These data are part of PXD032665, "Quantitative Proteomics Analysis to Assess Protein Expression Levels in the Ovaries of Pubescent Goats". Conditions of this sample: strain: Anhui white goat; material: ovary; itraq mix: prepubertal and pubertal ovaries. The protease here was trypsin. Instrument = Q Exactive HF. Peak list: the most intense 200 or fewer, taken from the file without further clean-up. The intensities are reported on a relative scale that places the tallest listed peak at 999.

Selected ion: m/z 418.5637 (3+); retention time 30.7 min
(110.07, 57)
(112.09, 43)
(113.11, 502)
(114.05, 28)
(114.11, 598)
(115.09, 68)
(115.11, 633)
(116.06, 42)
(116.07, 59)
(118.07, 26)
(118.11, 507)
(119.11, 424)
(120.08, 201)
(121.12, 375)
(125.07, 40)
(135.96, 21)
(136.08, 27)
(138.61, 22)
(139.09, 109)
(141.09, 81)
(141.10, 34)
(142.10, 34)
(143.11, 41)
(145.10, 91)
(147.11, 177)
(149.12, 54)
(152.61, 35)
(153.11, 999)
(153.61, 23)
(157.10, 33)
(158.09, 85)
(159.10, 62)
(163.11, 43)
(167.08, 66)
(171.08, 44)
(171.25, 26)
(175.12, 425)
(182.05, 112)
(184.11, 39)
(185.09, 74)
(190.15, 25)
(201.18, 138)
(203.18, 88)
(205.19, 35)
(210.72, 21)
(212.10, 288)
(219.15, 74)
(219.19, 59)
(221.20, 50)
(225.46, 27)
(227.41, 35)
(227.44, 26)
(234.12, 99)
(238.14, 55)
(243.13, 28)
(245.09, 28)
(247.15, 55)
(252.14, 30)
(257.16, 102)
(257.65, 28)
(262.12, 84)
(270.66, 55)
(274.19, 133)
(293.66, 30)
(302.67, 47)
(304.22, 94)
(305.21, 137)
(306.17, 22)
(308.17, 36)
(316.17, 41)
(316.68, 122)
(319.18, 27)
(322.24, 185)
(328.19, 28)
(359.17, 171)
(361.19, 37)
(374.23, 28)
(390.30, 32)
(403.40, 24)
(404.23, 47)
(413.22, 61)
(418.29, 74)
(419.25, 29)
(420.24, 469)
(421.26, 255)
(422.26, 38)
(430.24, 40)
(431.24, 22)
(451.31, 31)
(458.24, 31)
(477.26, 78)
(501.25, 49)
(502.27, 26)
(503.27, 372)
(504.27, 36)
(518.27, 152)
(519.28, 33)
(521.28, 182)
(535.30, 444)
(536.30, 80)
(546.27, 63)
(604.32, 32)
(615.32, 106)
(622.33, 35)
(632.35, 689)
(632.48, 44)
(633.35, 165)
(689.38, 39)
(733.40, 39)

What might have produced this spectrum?
[iTRAQ8plex]-N[Deamidated]TTPNFVR
Estimated probability: 99%

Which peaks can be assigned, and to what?
112.09 = immonium R-NH3 | 113.11 = reporter | 114.11 = reporter | 115.11 = reporter | 118.11 = reporter | 119.11 = reporter | 121.12 = reporter | 158.09 = y1-NH3 | 175.12 = y1 | 184.11 = int(PN-CO) | 212.10 = int(PN) | 219.15 = int(FV-CO) | 234.12 = int(NF-CO) | 247.15 = int(FV) | 257.16 = y2-NH3 | 262.12 = int(NF) | 274.19 = y2 | 308.17 = y5-NH3^2 | 316.68 = y5^2 | 359.17 = int(PNF) | 361.19 = int(NFV) | 404.23 = y3-NH3 | 420.24 = b1 | 421.26 = y3 | 422.26 = y3 13C | 458.24 = int(PNFV) | 503.27 = b2-H2O | 504.27 = b2-H2O 13C | 518.27 = y4-NH3 | 519.28 = y4-NH3 13C | 521.28 = b2 | 535.30 = y4 | 536.30 = y4 13C | 604.32 = b3-H2O | 615.32 = y5-NH3 | 622.33 = b3 | 632.35 = y5 | 633.35 = y5 13C | 733.40 = y6

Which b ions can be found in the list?
b1, b2 and b3.

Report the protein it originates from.
Myosin-11 (MYH11, A0A452E5B5), residues 670 to 677; the same sequence is also encoded elsewhere (other genes: 1).

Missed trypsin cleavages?
None were missed.

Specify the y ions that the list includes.
y1, y2, y3, y4, y5 and y6.